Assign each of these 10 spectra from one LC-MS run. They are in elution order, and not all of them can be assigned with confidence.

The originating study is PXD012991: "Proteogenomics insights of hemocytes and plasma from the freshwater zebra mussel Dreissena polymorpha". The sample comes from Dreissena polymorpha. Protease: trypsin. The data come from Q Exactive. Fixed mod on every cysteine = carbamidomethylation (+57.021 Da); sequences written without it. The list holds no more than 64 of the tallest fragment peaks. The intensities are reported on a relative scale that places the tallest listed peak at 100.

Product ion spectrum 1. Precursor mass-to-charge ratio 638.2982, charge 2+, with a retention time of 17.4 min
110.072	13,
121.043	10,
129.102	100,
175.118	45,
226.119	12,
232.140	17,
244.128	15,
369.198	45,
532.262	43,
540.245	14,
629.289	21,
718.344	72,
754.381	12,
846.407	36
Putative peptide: EGDKQWYHGR (99%)
Peak identities: 110.072 imm H, 175.118 y_1, 232.140 y_2, 244.128 internal-DK, 369.198 y_3, 532.262 y_4, 540.245 b_5-H2O, 629.289 precursor-H2O++, 718.344 y_5, 846.407 y_6

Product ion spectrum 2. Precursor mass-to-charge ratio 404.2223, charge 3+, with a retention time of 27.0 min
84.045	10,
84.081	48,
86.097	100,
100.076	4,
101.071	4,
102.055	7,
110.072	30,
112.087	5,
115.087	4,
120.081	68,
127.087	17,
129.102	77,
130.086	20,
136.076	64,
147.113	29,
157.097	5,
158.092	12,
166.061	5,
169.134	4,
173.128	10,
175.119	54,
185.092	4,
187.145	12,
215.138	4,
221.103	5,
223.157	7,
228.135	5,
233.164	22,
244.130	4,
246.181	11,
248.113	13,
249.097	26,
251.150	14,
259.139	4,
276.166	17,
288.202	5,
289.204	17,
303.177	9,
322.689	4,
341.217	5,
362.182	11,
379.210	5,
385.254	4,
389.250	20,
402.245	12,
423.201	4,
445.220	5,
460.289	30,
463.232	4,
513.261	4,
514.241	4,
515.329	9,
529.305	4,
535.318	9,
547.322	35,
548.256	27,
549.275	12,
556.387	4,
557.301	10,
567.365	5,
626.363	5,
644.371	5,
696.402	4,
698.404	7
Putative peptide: QHLTSPSALTR (99%)
Peak identities: 84.045 imm Q-NH3, 86.097 imm L/I, 101.071 a_1, 110.072 imm H, 112.087 imm R-NH3, 158.092 y_1-NH3, 175.119 y_1, 248.113 b_2-H2O, 249.097 b_2-NH3, 259.139 y_2-NH3, 276.166 y_2, 322.689 y_6++, 362.182 b_3-NH3, 379.210 b_3, 389.250 y_3, 460.289 y_4, 463.232 b_4-NH3, 529.305 y_5-H2O, 547.322 y_5, 549.275 b_5-H2O, 626.363 y_6-H2O, 644.371 y_6

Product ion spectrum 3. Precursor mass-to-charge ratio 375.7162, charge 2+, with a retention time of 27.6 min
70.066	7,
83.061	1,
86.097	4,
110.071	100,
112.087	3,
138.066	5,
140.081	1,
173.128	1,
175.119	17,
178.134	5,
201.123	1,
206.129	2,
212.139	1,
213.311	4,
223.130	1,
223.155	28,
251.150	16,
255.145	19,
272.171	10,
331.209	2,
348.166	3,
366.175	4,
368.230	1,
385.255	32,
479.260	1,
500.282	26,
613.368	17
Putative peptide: HIAANPK (70%); other (30%)
Peak identities: 70.066 imm P, 86.097 imm L/I, 110.071 imm H, 223.155 a_2, 251.150 b_2, 500.282 y_5, 613.368 y_6

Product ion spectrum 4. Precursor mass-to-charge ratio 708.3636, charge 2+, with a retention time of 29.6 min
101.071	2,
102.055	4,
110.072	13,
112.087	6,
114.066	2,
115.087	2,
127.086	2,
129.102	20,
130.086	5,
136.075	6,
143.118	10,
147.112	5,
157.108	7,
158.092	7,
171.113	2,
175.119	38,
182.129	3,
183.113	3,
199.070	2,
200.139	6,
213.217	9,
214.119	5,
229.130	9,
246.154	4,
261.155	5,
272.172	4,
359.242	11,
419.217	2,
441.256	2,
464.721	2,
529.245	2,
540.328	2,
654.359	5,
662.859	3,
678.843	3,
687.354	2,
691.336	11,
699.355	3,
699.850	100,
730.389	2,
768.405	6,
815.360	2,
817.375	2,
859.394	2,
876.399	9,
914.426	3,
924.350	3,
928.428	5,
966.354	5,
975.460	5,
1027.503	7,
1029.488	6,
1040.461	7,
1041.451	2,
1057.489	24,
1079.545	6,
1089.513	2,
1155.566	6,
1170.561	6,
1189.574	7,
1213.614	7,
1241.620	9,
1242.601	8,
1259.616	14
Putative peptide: RGLNVNNCEIAR (99%)
Peak identities: 102.055 imm E, 112.087 imm R-NH3, 143.118 internal-GL-CO, 157.108 y_1-H2O, 158.092 y_1-NH3, 171.113 internal-GL, 175.119 y_1, 214.119 internal-NV, 229.130 y_2-NH3, 246.154 y_2, 359.242 y_3, 441.256 b_4, 464.721 b_8++, 529.245 b_9++, 540.328 b_5, 654.359 b_6, 699.355 precursor-H2O++, 699.850 precursor-NH3++, 768.405 b_7, 876.399 y_7, 928.428 b_8, 975.460 y_8, 1029.488 a_9, 1040.461 b_9-NH3, 1057.489 b_9, 1089.513 y_9, 1170.561 b_10, 1213.614 a_11, 1241.620 b_11, 1242.601 y_11-NH3, 1259.616 y_11

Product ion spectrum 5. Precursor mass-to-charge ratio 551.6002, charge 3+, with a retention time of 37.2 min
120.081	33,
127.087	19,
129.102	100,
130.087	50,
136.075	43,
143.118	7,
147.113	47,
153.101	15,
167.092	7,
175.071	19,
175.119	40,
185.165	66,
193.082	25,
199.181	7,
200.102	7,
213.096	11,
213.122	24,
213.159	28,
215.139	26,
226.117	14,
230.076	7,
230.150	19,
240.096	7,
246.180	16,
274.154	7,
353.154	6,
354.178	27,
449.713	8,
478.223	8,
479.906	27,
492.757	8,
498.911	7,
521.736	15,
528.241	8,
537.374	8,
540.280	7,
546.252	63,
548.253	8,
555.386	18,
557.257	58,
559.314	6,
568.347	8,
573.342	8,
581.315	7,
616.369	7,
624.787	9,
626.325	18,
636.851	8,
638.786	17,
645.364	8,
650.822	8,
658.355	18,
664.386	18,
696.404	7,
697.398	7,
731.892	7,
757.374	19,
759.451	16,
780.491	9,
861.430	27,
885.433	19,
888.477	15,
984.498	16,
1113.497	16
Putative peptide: ASGHVDRFQDYMVK (90%)
Peak identities: 120.081 imm F, 129.102 y_1-H2O, 130.087 y_1-NH3, 136.075 imm Y, 147.113 y_1, 246.180 y_2, 353.154 b_4, 498.911 y_12+++, 540.280 y_4, 548.253 b_10-H2O++, 557.257 b_10++, 638.786 b_11++, 650.822 y_10++, 1113.497 b_10
Probable second peptide in the scan: VLTKIPGAQSS [z=2] - 193.082 y_2, 213.159 b_2, 546.252 y_6, 555.386 b_5, 780.491 b_8, 888.477 y_9

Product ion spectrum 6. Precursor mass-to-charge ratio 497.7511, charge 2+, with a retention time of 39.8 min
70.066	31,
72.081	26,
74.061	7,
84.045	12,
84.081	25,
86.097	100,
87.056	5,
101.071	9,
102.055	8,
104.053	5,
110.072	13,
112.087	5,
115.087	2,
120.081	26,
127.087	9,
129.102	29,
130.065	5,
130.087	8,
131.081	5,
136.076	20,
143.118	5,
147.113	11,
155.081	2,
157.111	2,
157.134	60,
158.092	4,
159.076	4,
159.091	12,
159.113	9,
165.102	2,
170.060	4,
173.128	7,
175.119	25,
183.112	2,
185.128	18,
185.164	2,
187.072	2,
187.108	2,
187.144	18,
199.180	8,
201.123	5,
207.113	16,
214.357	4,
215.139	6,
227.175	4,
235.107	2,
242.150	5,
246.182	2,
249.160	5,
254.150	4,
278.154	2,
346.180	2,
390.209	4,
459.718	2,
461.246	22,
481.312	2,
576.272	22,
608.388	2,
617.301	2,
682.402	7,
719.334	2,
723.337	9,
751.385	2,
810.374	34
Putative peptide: ALSFDATNR (99%)
Peak identities: 74.061 imm T, 86.097 imm L/I, 87.056 imm N, 112.087 imm R-NH3, 120.081 imm F, 157.134 a_2, 158.092 y_1-NH3, 159.076 internal-DA-CO, 173.128 internal-LS-CO, 175.119 y_1, 183.112 internal-LS-H2O, 185.128 b_2, 187.072 internal-DA, 201.123 internal-LS, 207.113 internal-SF-CO, 235.107 internal-SF, 254.150 b_3-H2O, 390.209 y_3, 461.246 y_4, 576.272 y_5, 723.337 y_6, 810.374 y_7

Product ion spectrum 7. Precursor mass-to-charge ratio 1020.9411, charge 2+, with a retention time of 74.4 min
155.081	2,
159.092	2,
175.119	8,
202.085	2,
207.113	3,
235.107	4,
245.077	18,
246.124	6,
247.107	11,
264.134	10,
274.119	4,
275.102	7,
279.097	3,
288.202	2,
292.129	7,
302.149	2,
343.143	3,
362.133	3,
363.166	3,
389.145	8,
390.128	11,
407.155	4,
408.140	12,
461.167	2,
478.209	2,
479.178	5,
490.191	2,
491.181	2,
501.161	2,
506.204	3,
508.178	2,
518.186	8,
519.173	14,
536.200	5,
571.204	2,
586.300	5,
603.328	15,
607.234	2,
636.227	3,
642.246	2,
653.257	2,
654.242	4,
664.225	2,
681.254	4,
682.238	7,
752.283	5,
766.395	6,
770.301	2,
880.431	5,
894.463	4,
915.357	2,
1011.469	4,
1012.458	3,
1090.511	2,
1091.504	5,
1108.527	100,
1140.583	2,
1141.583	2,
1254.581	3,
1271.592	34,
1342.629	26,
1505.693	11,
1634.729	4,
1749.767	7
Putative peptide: QYDEYAYPMNYPSMLR (99%)
Peak identities: 175.119 y_1, 207.113 internal-YA-CO, 235.107 internal-YA, 245.077 internal-DE, 264.134 a_2, 274.119 b_2-H2O, 275.102 b_2-NH3, 279.097 internal-YD, 288.202 y_2, 292.129 b_2, 343.143 internal-PMN, 389.145 b_3-H2O, 390.128 b_3-NH3, 407.155 b_3, 408.140 internal-YDE, 479.178 internal-DEYA, 506.204 internal-YPMN, 518.186 b_4-H2O, 519.173 b_4-NH3, 536.200 b_4, 571.204 internal-YDEY, 586.300 y_5-NH3, 603.328 y_5, 681.254 b_5-H2O, 682.238 b_5-NH3, 752.283 b_6-H2O, 766.395 y_6, 770.301 b_6, 880.431 y_7, 915.357 b_7-H2O, 1011.469 y_8, 1090.511 y_9-H2O, 1091.504 y_9-NH3, 1108.527 y_9, 1271.592 y_10, 1342.629 y_11, 1505.693 y_12, 1634.729 y_13, 1749.767 y_14

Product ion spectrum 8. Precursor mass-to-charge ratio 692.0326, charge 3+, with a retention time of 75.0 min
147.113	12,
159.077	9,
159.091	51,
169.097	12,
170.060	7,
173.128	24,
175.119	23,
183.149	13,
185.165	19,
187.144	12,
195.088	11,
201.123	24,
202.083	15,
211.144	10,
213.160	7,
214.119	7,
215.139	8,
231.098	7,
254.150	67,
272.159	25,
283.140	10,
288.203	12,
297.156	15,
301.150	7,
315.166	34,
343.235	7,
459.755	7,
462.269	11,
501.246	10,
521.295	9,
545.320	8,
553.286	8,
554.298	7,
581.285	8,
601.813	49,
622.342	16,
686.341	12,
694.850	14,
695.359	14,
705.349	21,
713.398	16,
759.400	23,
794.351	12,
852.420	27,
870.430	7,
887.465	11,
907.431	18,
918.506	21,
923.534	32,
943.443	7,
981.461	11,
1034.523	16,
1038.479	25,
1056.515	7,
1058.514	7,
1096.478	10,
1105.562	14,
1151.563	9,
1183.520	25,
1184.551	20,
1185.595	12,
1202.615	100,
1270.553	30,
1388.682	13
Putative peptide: KGDFNTMLMLPLGTALSHK (90%)
Peak identities: 147.113 y_1, 169.097 b_2-NH3, 283.140 b_3-H2O, 301.150 b_3, 462.269 y_9++, 713.398 y_7, 794.351 b_7, 887.465 y_16++, 907.431 b_8, 923.534 y_9, 1038.479 b_9, 1151.563 b_10
Probable second peptide in the scan: ASLVNSLWPAFQHTSSSLK [z=3] - 159.077 b_2, 272.159 b_3, 521.295 y_5, 622.342 y_6, 759.400 y_7, 1034.523 y_9, 1105.562 y_10, 1202.615 y_11

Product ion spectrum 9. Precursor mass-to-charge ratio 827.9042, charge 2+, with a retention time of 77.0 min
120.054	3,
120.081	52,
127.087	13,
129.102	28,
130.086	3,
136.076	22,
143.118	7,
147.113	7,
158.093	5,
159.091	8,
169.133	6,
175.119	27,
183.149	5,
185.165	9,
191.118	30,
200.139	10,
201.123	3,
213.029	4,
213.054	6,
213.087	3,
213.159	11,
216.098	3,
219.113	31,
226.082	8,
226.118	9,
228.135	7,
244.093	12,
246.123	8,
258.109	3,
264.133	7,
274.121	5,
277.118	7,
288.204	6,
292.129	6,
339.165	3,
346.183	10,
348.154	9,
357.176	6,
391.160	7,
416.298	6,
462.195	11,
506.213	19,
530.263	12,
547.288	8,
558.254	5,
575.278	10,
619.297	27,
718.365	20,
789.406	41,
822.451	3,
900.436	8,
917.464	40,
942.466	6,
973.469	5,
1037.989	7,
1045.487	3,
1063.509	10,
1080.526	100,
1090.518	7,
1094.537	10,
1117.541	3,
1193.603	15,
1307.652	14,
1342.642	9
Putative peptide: AFENIYQAVLCGNR (99%)
Peak identities: 120.081 imm F, 136.076 imm Y, 158.093 y_1-NH3, 175.119 y_1, 185.165 internal-VL-CO, 191.118 a_2, 200.139 internal-NI-CO, 213.159 internal-VL, 216.098 internal-EN-CO, 219.113 b_2, 226.082 internal-EN-H2O, 228.135 internal-NI, 244.093 internal-EN, 264.133 internal-YQ-CO, 274.121 internal-LC, 277.118 internal-FE, 292.129 internal-YQ, 339.165 internal-ENI-H2O, 346.183 y_3, 348.154 b_3, 357.176 internal-ENI, 391.160 internal-FEN, 462.195 b_4, 506.213 y_4, 547.288 a_5, 558.254 b_5-NH3, 575.278 b_5, 619.297 y_5, 718.365 y_6, 789.406 y_7, 900.436 y_8-NH3, 917.464 y_8, 1063.509 y_9-NH3, 1080.526 y_9, 1193.603 y_10, 1307.652 y_11

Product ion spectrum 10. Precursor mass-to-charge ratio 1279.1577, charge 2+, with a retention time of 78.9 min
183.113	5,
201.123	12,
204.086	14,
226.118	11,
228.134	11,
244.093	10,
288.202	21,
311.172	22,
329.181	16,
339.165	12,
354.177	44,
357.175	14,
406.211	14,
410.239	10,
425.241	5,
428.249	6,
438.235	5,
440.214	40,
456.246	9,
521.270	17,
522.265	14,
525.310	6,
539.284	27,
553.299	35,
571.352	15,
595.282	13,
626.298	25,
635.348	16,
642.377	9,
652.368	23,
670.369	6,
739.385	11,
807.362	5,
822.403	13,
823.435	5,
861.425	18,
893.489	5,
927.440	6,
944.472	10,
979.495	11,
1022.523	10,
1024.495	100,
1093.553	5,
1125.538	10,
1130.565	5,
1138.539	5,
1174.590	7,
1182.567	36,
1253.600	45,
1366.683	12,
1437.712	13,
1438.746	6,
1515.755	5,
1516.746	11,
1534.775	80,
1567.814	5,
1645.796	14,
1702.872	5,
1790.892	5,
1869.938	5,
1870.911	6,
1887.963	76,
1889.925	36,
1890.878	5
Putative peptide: EGGLVTLPGAQPAIAGTPGMIGYGMAK (99%)
Peak identities: 201.123 y_2-NH3, 226.118 internal-QP, 228.134 internal-GGL, 244.093 b_3, 329.181 a_4, 339.165 b_4-H2O, 354.177 internal-PGAQ, 357.175 b_4, 406.211 y_4, 410.239 internal-QPAI, 428.249 a_5, 438.235 b_5-H2O, 456.246 b_5, 522.265 internal-PGAQPA, 539.284 b_6-H2O, 626.298 y_6, 642.377 a_7, 652.368 b_7-H2O, 670.369 b_7, 739.385 y_7, 927.440 y_9, 944.472 y_20++, 1024.495 y_10, 1125.538 y_11, 1174.590 b_13-NH3, 1182.567 y_12, 1253.600 y_13, 1366.683 y_14, 1437.712 y_15, 1516.746 y_16-H2O, 1534.775 y_16, 1645.796 y_17-NH3, 1790.892 y_19, 1869.938 y_20-H2O, 1870.911 y_20-NH3, 1887.963 y_20